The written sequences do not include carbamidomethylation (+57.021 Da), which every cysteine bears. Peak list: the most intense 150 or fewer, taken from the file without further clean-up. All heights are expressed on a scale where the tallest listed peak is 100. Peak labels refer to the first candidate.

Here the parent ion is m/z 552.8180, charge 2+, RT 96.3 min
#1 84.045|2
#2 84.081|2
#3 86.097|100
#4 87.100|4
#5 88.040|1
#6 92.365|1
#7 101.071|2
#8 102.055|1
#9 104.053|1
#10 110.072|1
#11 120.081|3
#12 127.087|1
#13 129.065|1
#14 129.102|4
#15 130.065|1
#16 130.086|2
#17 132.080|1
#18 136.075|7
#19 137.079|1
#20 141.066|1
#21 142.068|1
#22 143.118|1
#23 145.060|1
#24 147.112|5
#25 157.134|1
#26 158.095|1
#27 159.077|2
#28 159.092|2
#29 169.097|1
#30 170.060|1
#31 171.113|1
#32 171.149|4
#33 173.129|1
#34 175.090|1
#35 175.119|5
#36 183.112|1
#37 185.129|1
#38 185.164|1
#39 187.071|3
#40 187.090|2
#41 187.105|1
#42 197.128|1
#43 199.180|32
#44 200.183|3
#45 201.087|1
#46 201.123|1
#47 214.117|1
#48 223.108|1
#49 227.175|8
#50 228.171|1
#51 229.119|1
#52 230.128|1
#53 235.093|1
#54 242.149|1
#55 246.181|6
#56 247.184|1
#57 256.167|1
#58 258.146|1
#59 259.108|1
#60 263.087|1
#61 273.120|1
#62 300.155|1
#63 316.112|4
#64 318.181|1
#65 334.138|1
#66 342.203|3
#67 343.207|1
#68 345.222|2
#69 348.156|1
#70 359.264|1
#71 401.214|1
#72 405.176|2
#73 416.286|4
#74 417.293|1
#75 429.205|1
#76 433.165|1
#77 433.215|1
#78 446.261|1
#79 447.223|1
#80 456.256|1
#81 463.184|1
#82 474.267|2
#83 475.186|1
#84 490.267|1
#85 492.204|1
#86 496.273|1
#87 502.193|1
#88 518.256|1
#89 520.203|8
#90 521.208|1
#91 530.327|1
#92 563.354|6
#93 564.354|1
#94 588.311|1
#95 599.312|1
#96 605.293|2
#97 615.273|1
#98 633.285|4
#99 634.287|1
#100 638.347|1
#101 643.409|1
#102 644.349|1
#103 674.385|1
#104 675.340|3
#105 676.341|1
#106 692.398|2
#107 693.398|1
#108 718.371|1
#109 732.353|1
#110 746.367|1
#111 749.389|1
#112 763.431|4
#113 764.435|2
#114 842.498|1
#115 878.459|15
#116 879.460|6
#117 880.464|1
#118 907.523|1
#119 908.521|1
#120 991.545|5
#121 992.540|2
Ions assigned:
ion	m/z
immonium E-H2O	84.045
immonium K-NH3	84.081
immonium L/I	86.097
immonium L/I M+1	87.100
immonium D	88.040
immonium E	102.055
immonium F	120.081
y1-H2O	129.102
y1-NH3	130.086
internal GI-CO	143.118
y1	147.112
internal DA-CO	159.077
internal GI	171.113
internal DA	187.071
a2	199.180
a2 M+1	200.183
internal AE	201.087
internal LD-CO	201.123
b2	227.175
y2-H2O	228.171
internal LD	229.119
y2	246.181
y2 M+1	247.184
internal LDA	300.155
internal DAE	316.112
internal FGI	318.181
internal EFG	334.138
b3	342.203
b3 M+1	343.207
internal AEF	348.156
y3	359.264
internal AEFG	405.176
y4	416.286
y4 M+1	417.293
internal EFGI	447.223
internal DAEF	463.184
y9^2	496.273
y5	563.354
y5 M+1	564.354
y6-H2O	674.385
y6	692.398
y6 M+1	693.398
a7	718.371
b7	746.367
y7	763.431
y7 M+1	764.435
y8	878.459
y8 M+1	879.460
y8 M+2	880.464
y9	991.545
y9 M+1	992.540
Sequence: ILDAEFGIVK
Conf.: high
Chemical formula: C52H85N11O15
Monoisotopic mass: 1103.6227 Da
Matched intensity: 76%
Source protein: Glyceraldehyde-3-phosphate dehydrogenase (LOC100806482, C6T9R8)
Taxon: Glycine max
Measured neutral mass: 1103.621 Da
Residues whose order the peaks leave open: none

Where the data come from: The sample originates from Glycine max. Proteolysis was carried out with trypsin. The mass spectrometer was Q Exactive HF.